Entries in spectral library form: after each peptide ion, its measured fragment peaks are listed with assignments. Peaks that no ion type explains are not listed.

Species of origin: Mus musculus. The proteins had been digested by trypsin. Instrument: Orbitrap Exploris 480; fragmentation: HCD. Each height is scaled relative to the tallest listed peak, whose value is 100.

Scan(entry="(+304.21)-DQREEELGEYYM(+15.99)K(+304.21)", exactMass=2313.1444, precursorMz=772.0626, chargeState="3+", data=[(136.077, 60, "immonium Y"), (305.216, 42, "tag ion"), (420.244, 86, "b1"), (451.323, 79, "y1"), (534.361, 50, "y2-CH4SO"), (546.273, 29, "b6 2+"), (598.360, 26, "y2"), (695.849, 74, "b9 2+"), (697.425, 21, "y3-CH4SO"), (750.728, 43, "p-CH4SO 3+"), (751.061, 100, "p-CH4SO 3+ isotope"), (761.425, 22, "y3"), (777.380, 33, "b10 2+"), (816.422, 18, "b4-NH3"), (858.911, 20, "b11 2+"), (860.493, 22, "y4-CH4SO"), (945.471, 12, "b5-NH3"), (1074.510, 15, "b6-NH3"), (1091.538, 16, "b6"), (1390.687, 35, "b9"), (1688.832, 23, "a11"), (1716.815, 17, "b11")])
Confidence: 99%

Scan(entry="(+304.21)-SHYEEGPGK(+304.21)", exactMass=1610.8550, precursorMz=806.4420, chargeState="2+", data=[(305.216, 33, "tag ion"), (392.250, 64, "b1"), (451.323, 35, "y1"), (501.316, 34, "a2"), (511.299, 19, "b2-H2O"), (529.309, 62, "b2"), (605.400, 85, "y3"), (662.421, 100, "y4"), (664.375, 22, "a3"), (692.374, 30, "b3"), (791.468, 32, "y5"), (792.467, 33, "y5 isotope"), (821.417, 45, "b4"), (920.509, 41, "y6"), (950.463, 42, "b5"), (1007.481, 39, "b6"), (1083.575, 31, "y7"), (1084.573, 35, "y7 isotope")])
Confidence: 99%

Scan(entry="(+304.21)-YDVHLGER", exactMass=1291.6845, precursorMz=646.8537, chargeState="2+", data=[(158.094, 5, "y1-NH3"), (175.120, 41, "y1"), (305.216, 12, "tag ion"), (350.221, 4, "int. VHL"), (352.164, 6, "int. DVH"), (361.185, 14, "y3"), (410.222, 12, "b4 2+"), (457.243, 7, "y4-NH3"), (466.765, 4, "b5 2+"), (474.270, 14, "y4"), (583.308, 40, "b2"), (594.303, 10, "y5-NH3"), (611.330, 9, "y5"), (638.345, 4, "p-NH3 2+"), (654.380, 4, "a3"), (682.377, 39, "b3"), (693.371, 4, "y6-NH3"), (710.398, 100, "y6"), (791.441, 4, "a4"), (808.400, 5, "y7-NH3"), (819.439, 7, "b4"), (825.427, 11, "y7")])
Confidence: 99%

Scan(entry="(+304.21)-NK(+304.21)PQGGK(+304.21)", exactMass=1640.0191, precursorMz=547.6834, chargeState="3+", data=[(305.215, 45, "tag ion"), (419.259, 24, "b1"), (426.287, 25, "b2 2+"), (451.322, 48, "y1"), (474.813, 6, "b3 2+"), (508.345, 12, "y2"), (565.366, 35, "y3"), (595.864, 7, "b6 2+"), (611.895, 9, "y6 2+"), (693.425, 17, "y4"), (790.478, 100, "y5")])
Confidence: 99%

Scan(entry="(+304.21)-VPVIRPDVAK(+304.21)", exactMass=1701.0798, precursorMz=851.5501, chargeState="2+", data=[(305.215, 34, "tag ion"), (376.289, 41, "a1"), (404.285, 100, "b1"), (451.322, 19, "y1"), (522.359, 12, "y2"), (541.341, 6, "b7 2+"), (600.407, 9, "b3"), (621.428, 18, "y3"), (713.491, 5, "b4"), (833.510, 18, "y5"), (834.513, 18, "y5 isotope"), (841.598, 3, "a5"), (842.602, 3, "a5 isotope"), (843.046, 4, "p-NH3 2+"), (869.593, 10, "b5"), (972.582, 3, "y6-NH3"), (1081.674, 30, "b7"), (1281.797, 5, "y9-NH3"), (1298.818, 27, "y9")])
Confidence: 99%

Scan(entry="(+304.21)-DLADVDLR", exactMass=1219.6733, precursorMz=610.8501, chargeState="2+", data=[(157.110, 1, "y1-H2O"), (158.094, 4, "y1-NH3"), (175.120, 23, "y1"), (201.125, 3, "int. DL-CO"), (215.105, 2, "int. DV"), (229.121, 1, "int. DL"), (270.195, 1, "y2-H2O"), (271.179, 7, "y2-NH3"), (288.206, 100, "y2"), (305.217, 4, "tag ion"), (386.207, 2, "y3-NH3"), (401.171, 1, "int. ADVD"), (420.245, 9, "b1"), (502.303, 16, "y4"), (505.337, 1, "a2"), (533.330, 5, "b2"), (600.303, 1, "y5-NH3"), (604.368, 4, "b3"), (688.369, 2, "y6"), (719.396, 16, "b4"), (801.453, 16, "y7"), (818.466, 1, "b5"), (933.493, 14, "b6")])
Confidence: 99%